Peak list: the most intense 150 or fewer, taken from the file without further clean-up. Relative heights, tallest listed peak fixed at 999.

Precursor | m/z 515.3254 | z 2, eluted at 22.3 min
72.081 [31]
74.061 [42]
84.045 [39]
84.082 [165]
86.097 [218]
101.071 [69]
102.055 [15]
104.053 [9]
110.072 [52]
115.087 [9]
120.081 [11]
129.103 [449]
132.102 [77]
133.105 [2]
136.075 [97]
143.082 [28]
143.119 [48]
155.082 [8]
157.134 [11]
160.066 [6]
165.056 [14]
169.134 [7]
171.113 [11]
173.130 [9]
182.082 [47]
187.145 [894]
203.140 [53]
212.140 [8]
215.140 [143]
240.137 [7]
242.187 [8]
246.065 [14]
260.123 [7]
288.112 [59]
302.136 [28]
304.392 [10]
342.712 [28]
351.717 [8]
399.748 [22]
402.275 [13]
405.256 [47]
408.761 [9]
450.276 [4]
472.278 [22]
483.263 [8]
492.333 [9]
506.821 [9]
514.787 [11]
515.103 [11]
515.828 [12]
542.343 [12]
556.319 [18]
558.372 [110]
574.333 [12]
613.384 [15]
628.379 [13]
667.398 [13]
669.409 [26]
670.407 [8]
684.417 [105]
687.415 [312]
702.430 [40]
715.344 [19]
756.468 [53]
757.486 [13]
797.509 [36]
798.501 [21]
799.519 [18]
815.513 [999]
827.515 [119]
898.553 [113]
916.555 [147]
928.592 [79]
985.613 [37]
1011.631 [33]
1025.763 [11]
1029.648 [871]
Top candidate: TLKERKAAI (99%)
PTMs: none; Error: +2.0 ppm; Intensity explained: 74%; Backbone bonds with an ion: 8 of 8; Protein match: Structural maintenance of chromosomes protein 4 (SMC4, Q9NTJ3); Residues: 533-541; Residues whose order the peaks leave open: none
Assigned peaks: 132.10: y1 +I; 203.14: y2 +A; 402.28: y4 +KA; 558.37: y5 +R; 687.42: y6 +E; 815.51: y7 +K; 928.59: y8 +L; 215.14: b2 +TL; 472.28: b4 +KE; 628.38: b5 +R; 756.47: b6 +K; 827.52: b7 +A; 898.55: b8 +A; 669.41: y6-H2O; 797.51: y7-H2O; 399.75: y7-NH3++; 405.26: b7-H2O++; 74.06: a1; 187.15: a2; 799.52: a7; 506.82: p-NH3++; 1029.65: p; 115.09: AA-CO internal; 143.08: AA internal; 242.19: LK internal; 542.34: KERK internal; 84.05: imm E-H2O; 84.08: imm K-NH3; 86.10: imm L/I; 102.06: imm E; 133.11: y1 isotope; 670.41: y6-H2O isotope

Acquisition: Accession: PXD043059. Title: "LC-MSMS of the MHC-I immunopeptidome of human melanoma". Source species: Homo sapiens. The peptides were analyzed without enzymatic digestion. Instrument = orbitrap.